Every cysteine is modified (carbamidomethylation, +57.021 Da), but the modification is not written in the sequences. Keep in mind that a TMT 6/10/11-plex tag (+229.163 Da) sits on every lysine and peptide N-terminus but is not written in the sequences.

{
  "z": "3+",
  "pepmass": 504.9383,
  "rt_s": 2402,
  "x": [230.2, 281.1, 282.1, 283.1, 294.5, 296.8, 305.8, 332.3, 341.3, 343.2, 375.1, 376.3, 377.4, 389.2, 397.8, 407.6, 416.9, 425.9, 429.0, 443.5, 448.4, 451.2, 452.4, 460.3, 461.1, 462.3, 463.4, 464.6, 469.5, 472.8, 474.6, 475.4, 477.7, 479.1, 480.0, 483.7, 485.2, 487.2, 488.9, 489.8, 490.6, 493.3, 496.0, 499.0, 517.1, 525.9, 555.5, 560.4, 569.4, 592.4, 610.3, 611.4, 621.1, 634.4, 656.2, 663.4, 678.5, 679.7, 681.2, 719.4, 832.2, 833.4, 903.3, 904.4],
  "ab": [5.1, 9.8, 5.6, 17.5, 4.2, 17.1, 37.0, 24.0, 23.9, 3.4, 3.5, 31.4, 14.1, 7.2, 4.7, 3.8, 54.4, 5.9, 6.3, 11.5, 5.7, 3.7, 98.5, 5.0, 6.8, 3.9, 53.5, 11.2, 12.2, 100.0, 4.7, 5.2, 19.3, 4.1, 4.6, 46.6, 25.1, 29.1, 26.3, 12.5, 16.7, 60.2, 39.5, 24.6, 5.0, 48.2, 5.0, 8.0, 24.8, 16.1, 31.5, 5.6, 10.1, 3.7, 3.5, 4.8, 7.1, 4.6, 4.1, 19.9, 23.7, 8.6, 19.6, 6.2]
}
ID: STDADLAM(ox)SK - almost certain, 99%
Modified residues: oxidation on M8
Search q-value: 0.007
Protein: Bridging integrator 3 (BIN3, Q9NQY0)
Position in protein: 48-57
Observed mass: 1511.793 Da
Annotated peaks:
305.8  y3(2+)
341.3  y4(2+)
376.3  y1
397.8  y5(2+)
416.9  b6(2+)
443.5  b7-H2O(2+)
452.4  b7(2+)
463.4  y2
490.6  y7(2+)
499.0  precursor-H2O(3+)
525.9  b8(2+)
560.4  b9-H2O(2+)
569.4  b9(2+)
592.4  y3-H2O
610.3  y3
611.4  y3 iso1
663.4  y4-H2O
719.4  b5
832.2  b6
833.4  b6 iso1

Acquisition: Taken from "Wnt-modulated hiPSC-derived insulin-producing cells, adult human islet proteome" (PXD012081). The origin of the sample is Homo sapiens. Sample details: run type: fraction series; material: hiPSC-derived pancreatic endocrine cells and adult pancreatic islets (mixed in TMT pool); extract: basic pH reversed-phase peptide fraction. Digestion protease: trypsin. Setup: Orbitrap Fusion, CID. Fragment tolerance: 0.5 m/z.